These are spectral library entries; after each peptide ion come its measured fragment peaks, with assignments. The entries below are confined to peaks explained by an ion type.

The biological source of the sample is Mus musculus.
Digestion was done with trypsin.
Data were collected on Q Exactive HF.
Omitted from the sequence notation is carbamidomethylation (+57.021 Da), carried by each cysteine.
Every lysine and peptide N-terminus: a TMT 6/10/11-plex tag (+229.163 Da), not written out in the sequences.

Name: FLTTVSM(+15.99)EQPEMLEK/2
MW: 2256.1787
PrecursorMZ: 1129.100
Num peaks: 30
120.081 59 imm F
226.119 35 internal-QP
227.103 67 internal-PE
230.170 999 tag ion
349.244 198 a(1)
358.143 35 internal-PEM
376.276 435 y(1)
377.239 418 b(1)
462.328 91 a(2)
490.323 250 b(2)
505.319 177 y(2)
563.375 34 a(3)
573.363 42 b(3)-H2O
591.371 218 b(3)
618.404 137 y(3)
664.423 62 a(4)
674.408 132 b(4)-H2O
692.419 247 b(4)
749.444 98 y(4)
763.492 57 a(5)
773.478 81 b(5)-H2O
791.488 149 b(5)
860.505 46 b(6)-H2O
878.521 136 b(6)
975.540 248 y(6)
1086.575 39 y(7)-NH3
1090.599 51 b(8)-CH4SO
1097.103 40 precursor-CH4SO^2
1218.658 42 b(9)-CH4SO
1402.709 73 y(10)-CH4SO
Reliability: 99%

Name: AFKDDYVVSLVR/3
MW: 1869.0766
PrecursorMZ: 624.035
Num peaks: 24
112.087 40 imm R-NH3
120.081 138 imm F
136.076 160 imm Y
158.093 89 y(1)-NH3
173.129 33 internal-SL-CO
175.119 398 y(1)
201.124 61 internal-SL
230.171 999 tag ion
257.161 67 y(2)-NH3
273.213 96 a(1)
301.208 127 b(1)
448.276 39 b(2)
460.785 103 b(4)^2
474.305 46 y(4)
518.298 429 b(5)^2
573.373 48 y(5)
599.831 257 b(6)^2
649.365 189 b(7)^2
698.899 57 b(8)^2
733.409 87 b(9)-H2O^2
742.416 43 b(9)^2
835.505 191 y(7)
950.533 98 y(8)
1065.559 35 y(9)
Reliability: 99%

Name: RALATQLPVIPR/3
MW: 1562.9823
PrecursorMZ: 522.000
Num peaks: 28
101.072 128 imm Q
112.088 55 imm R-NH3
158.093 63 y(1)-NH3
175.119 199 y(1)
230.170 999 tag ion
255.145 315 y(2)-NH3
272.172 223 y(2)
291.192 51 y(5)^2
310.213 73 internal-LPV
362.737 52 b(5)-H2O^2
368.229 45 y(3)-NH3
371.743 57 b(5)^2
385.256 101 y(3)
435.772 241 b(6)^2
440.283 101 b(2)-NH3
484.326 145 y(4)
492.312 124 b(7)^2
553.367 130 b(3)-NH3
570.388 45 b(3)
581.378 608 y(5)
624.405 119 b(4)-NH3
694.462 68 y(6)
714.485 46 a(5)
724.469 63 b(5)-H2O
725.456 66 b(5)-NH3
742.480 83 b(5)
842.542 127 a(6)
870.539 127 b(6)
Reliability: 90%

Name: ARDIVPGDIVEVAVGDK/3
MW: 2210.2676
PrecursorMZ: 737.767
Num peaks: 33
102.056 32 imm E
143.118 51 internal-VA-CO
171.113 36 internal-VA
201.124 510 internal-DI-CO
229.118 318 internal-DI
230.170 412 tag ion
270.109 108 internal-PGD
286.672 110 b(3)^2
376.276 675 y(1)
383.193 32 internal-PGDI
392.748 49 b(5)^2
491.304 107 y(2)
527.299 999 b(8)^2
548.325 374 y(3)
555.310 43 b(3)-NH3
572.336 50 b(3)
583.841 230 b(9)^2
633.376 157 b(10)^2
647.393 193 y(4)
668.394 43 b(4)-NH3
685.415 31 b(4)
697.897 213 b(11)^2
718.431 198 y(5)
756.495 70 a(5)
767.463 87 b(5)-NH3
784.490 111 b(5)
817.499 71 y(6)
946.544 52 y(7)
1036.561 36 b(8)-NH3
1053.591 347 b(8)
1166.675 76 b(9)
1366.790 27 a(11)
1394.788 45 b(11)
Reliability: 99%